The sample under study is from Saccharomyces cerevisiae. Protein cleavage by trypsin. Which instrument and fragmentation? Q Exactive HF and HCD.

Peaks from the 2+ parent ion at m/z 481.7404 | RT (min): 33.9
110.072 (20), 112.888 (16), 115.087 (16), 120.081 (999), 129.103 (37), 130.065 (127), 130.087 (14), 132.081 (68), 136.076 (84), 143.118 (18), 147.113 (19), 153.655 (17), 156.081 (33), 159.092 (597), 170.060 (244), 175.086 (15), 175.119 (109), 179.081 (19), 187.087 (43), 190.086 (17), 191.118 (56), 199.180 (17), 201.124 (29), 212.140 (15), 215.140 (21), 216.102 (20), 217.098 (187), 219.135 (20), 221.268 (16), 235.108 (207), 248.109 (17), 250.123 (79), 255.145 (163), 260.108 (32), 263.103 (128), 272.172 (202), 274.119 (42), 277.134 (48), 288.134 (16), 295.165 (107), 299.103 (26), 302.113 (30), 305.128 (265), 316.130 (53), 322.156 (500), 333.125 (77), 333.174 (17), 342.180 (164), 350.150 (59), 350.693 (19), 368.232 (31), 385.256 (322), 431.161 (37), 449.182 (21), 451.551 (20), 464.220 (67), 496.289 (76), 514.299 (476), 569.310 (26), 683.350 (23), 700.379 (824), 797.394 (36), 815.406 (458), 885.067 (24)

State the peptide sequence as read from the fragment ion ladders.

Neutral precursor mass: 961.466 Da, from m/z 481.7404 at charge 2+.

y fragments, read from the C-terminus, starting with one water and one proton (19.018):
y1 175.119: +156.101 = R
y2 272.172: +97.053 = P
y3 385.256: +113.084 = L/I
y4 514.299: +129.043 = E
y5 700.379: +186.080 = W
y6 815.406: +115.027 = D
Step from the last y ion to MH+: 147.07 = F

b ladder as read from the N-terminus, with a proton (1.007) as the base:
b2 263.103: +262.096 = maybe D + F, or M + M; order not shown
b3 449.182: +186.079 = W

The peptide assignment is FDWELPR, for which the calculated mass is 961.466 Da. Note that the steps do not separate L from I.

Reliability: 99%
Matched peaks:
120.08: imm(F)
700.38: y5
159.09: imm(W)
514.30: y4
815.41: y6
385.26: y3
235.11: a2
272.17: y2
342.18: y5-NH3++
255.15: y2-NH3
263.10: b2
175.12: y1
496.29: y4-H2O
316.13: internal-WE
274.12: internal-DW-CO
797.39: y6-H2O
368.23: y3-NH3
302.11: internal-DW
683.35: y5-NH3
449.18: b3
350.69: y5++
288.13: internal-WE-CO